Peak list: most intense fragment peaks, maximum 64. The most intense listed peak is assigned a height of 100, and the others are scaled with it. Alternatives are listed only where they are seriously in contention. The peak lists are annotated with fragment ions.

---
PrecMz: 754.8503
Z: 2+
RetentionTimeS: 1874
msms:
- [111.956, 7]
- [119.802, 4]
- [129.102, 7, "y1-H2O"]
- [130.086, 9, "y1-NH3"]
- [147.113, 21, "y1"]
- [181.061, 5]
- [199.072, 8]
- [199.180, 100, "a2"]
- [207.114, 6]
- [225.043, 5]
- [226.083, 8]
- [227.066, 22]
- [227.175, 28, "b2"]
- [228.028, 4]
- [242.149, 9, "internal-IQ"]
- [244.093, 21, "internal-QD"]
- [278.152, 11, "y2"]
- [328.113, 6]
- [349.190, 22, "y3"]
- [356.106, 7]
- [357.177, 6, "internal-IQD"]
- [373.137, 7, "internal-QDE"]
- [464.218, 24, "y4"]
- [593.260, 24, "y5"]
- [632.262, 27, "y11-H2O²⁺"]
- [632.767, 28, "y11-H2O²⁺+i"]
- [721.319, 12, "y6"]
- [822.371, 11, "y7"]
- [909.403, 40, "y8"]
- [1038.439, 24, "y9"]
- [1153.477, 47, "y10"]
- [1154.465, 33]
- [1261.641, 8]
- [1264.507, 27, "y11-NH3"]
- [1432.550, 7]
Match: IIQDESTQEDAMK isolated at M+1 90%
Mods: none
Molecular formula: C61H102N16O26S
Calculated monoisotopic mass: 1506.6872 Da
Bonds covered: 11 of 12
From protein: Zinc finger MYM-type protein 6 (ZMYM6, O95789)
Precursor neutral mass: 1507.686 Da (M+1 peak)
Stretches of unproven order: none

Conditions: The sample was obtained from Homo sapiens. For digestion, trypsin was used. The spectra were recorded with HCD fragmentation.